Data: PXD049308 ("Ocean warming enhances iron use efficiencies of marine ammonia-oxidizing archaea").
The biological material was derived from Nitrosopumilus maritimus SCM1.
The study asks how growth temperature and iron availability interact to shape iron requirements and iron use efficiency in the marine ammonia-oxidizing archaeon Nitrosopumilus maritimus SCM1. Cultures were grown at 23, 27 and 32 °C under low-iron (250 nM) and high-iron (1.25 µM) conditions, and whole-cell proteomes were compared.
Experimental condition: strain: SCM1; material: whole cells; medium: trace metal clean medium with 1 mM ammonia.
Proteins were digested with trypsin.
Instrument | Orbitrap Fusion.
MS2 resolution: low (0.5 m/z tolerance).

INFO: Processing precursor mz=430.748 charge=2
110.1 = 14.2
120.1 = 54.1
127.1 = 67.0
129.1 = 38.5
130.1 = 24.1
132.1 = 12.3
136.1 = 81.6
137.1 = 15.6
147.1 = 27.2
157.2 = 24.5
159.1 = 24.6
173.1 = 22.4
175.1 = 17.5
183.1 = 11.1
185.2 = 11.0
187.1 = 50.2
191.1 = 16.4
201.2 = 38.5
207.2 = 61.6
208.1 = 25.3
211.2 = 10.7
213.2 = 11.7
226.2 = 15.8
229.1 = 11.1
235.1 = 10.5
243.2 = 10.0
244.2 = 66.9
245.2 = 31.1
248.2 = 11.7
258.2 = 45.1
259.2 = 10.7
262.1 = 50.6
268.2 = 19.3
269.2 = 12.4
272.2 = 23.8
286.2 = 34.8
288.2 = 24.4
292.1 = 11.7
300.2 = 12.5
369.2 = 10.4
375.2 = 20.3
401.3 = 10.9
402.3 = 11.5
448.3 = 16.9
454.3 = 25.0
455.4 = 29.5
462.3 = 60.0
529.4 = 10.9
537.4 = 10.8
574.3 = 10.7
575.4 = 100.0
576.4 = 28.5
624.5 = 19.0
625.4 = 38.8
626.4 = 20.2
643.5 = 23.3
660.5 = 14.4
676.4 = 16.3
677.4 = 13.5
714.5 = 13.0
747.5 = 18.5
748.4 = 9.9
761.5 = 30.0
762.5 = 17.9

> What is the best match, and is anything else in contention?
VWISIDK (secure)

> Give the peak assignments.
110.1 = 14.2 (none)
120.1 = 54.1 (none)
127.1 = 67.0 (none)
129.1 = 38.5 (y1-H2O)
130.1 = 24.1 (none)
132.1 = 12.3 (none)
136.1 = 81.6 (none)
137.1 = 15.6 (none)
147.1 = 27.2 (y1)
157.2 = 24.5 (none)
159.1 = 24.6 (imm(W))
173.1 = 22.4 (none)
175.1 = 17.5 (none)
183.1 = 11.1 (none)
185.2 = 11.0 (none)
187.1 = 50.2 (none)
191.1 = 16.4 (none)
201.2 = 38.5 (none)
207.2 = 61.6 (none)
208.1 = 25.3 (none)
211.2 = 10.7 (none)
213.2 = 11.7 (none)
226.2 = 15.8 (none)
229.1 = 11.1 (none)
235.1 = 10.5 (none)
243.2 = 10.0 (none)
244.2 = 66.9 (none)
245.2 = 31.1 (none)
248.2 = 11.7 (none)
258.2 = 45.1 (a2)
259.2 = 10.7 (none)
262.1 = 50.6 (y2)
268.2 = 19.3 (b2-H2O)
269.2 = 12.4 (none)
272.2 = 23.8 (none)
286.2 = 34.8 (b2)
288.2 = 24.4 (y5++)
292.1 = 11.7 (none)
300.2 = 12.5 (none)
369.2 = 10.4 (none)
375.2 = 20.3 (y3)
401.3 = 10.9 (none)
402.3 = 11.5 (none)
448.3 = 16.9 (none)
454.3 = 25.0 (none)
455.4 = 29.5 (none)
462.3 = 60.0 (y4)
529.4 = 10.9 (none)
537.4 = 10.8 (none)
574.3 = 10.7 (none)
575.4 = 100.0 (y5)
576.4 = 28.5 (y5 isotope)
624.5 = 19.0 (none)
625.4 = 38.8 (none)
626.4 = 20.2 (none)
643.5 = 23.3 (none)
660.5 = 14.4 (none)
676.4 = 16.3 (none)
677.4 = 13.5 (none)
714.5 = 13.0 (b6)
747.5 = 18.5 (none)
748.4 = 9.9 (none)
761.5 = 30.0 (y6)
762.5 = 17.9 (y6 isotope)

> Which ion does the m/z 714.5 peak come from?
The signal at m/z 714.5 is annotated b6: the first 6 residues (VWISID), charge 1+.

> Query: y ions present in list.
y1, y2, y3, y4, y5 and y6.

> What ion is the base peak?
The ion observed at m/z 575.4 is y5. It represents the last 5 residues (ISIDK), charge 1+.